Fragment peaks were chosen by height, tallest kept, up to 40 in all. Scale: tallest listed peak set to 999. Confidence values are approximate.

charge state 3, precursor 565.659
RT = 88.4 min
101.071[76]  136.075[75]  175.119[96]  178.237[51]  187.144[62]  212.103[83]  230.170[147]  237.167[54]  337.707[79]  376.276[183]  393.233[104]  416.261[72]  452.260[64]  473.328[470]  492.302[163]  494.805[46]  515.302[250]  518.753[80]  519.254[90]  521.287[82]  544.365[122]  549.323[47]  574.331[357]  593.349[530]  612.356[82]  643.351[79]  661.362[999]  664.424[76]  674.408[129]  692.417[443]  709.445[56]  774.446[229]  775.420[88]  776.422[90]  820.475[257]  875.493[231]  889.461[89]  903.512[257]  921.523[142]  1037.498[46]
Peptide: [TMT6plex]-YVTVQTISGTGALR, probability 0.99
PTMs: a TMT 6/10/11-plex tag on the N-terminus
Formula: C72[13C]4H128N19[15N]O23
Share of listed intensity explained: 67%
Cleavages seen: 10 of 13
Protein: Aspartate aminotransferase (GOT2, A0ABI7W0V2)
Position in protein: 83-96
Ion assignments:
661.362	y7
593.349	b3
692.417	b4
574.331	y6
820.475	b5
903.512	b6-H2O
875.493	y9
774.446	y8
492.302	b2
230.170	intact tag
921.523	b6
674.408	b4-H2O
393.233	b1
175.119	y1
643.351	y7-H2O
664.424	a4
101.071	Q immonium
136.075	Y immonium
416.261	y4

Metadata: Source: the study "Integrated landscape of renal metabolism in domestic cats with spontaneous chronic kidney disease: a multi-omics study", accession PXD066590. The biological material was derived from Felis catus. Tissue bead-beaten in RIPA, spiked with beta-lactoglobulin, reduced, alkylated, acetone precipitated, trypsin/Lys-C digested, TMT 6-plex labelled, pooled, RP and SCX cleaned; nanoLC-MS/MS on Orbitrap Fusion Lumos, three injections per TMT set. Sample conditions: material: kidney medulla. The digesting enzyme was trypsin. Acquisition instrument: Orbitrap Fusion Lumos.